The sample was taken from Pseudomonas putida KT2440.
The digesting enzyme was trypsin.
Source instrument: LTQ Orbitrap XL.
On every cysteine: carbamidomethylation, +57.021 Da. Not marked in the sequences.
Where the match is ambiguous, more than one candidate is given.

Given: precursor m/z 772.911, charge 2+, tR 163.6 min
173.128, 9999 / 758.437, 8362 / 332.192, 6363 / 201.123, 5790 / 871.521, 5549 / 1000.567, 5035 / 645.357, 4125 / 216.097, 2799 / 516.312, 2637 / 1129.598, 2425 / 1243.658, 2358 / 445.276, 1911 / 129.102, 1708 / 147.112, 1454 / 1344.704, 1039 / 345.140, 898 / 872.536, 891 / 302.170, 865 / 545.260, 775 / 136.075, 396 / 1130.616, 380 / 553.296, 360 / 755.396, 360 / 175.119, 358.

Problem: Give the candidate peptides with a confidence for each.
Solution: SLTNEQ[Deamidated]IIEAIGQK (99%)

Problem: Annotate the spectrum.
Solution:
mz,ion
147.112,y1
332.192,y3
445.276,y4
516.312,y5
645.357,y6
758.437,y7
871.521,y8
1000.567,y9
1129.598,y10
1243.658,y11
1344.704,y12
201.123,b2
302.170,b3
545.260,b5
129.102,y1-H2O
173.128,a2
216.097,internal TN
345.140,internal TNE

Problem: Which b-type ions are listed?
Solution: b2, b3 and b5.

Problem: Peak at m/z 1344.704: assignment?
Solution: The ion y12 accounts for m/z 1344.704: the last 12 residues (TNEQIIEAIGQK), charge 1+.

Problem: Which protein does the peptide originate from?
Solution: Large ribosomal subunit protein bL12 (rplL, P0A157), residues 2 to 15.